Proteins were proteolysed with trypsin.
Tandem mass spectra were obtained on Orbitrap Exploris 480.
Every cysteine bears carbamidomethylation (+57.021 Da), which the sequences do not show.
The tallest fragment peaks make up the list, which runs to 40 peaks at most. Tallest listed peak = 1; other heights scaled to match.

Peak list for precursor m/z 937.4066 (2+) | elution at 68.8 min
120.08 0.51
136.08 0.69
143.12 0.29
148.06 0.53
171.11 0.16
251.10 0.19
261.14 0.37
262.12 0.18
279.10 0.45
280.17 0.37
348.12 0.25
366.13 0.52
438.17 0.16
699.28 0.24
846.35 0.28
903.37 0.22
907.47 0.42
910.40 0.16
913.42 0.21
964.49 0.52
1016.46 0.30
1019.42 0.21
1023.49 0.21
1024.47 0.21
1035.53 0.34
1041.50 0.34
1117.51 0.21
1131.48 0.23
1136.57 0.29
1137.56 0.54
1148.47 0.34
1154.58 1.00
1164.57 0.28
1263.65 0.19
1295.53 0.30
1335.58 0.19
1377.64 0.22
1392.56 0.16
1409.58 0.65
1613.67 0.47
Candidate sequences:
1. YDSMTLGNHEFNFGLE | confident
Intensity explained: 50%
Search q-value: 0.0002
Precursor neutral mass: 1872.799 Da
Ions assigned:
120.08 0.51 "immonium F"
136.08 0.69 "immonium Y"
143.12 0.29 "internal-LG-28"
148.06 0.53 "y1"
171.11 0.16 "internal-LG"
251.10 0.19 "a2"
261.14 0.37 "y2"
262.12 0.18 "internal-FN"
279.10 0.45 "b2"
280.17 0.37 "n/a"
348.12 0.25 "b3-18"
366.13 0.52 "b3"
438.17 0.16 "internal-GNHE"
699.28 0.24 "n/a"
846.35 0.28 "n/a"
903.37 0.22 "n/a"
907.47 0.42 "n/a"
910.40 0.16 "n/a"
913.42 0.21 "n/a"
964.49 0.52 "n/a"
1016.46 0.30 "n/a"
1019.42 0.21 "b9"
1023.49 0.21 "n/a"
1024.47 0.21 "n/a"
1035.53 0.34 "n/a"
1041.50 0.34 "n/a"
1117.51 0.21 "n/a"
1131.48 0.23 "n/a"
1136.57 0.29 "n/a"
1137.56 0.54 "n/a"
1148.47 0.34 "b10"
1154.58 1.00 "n/a"
1164.57 0.28 "n/a"
1263.65 0.19 "n/a"
1295.53 0.30 "b11"
1335.58 0.19 "n/a"
1377.64 0.22 "y12"
1392.56 0.16 "b12-17"
1409.58 0.65 "b12"
1613.67 0.47 "b14"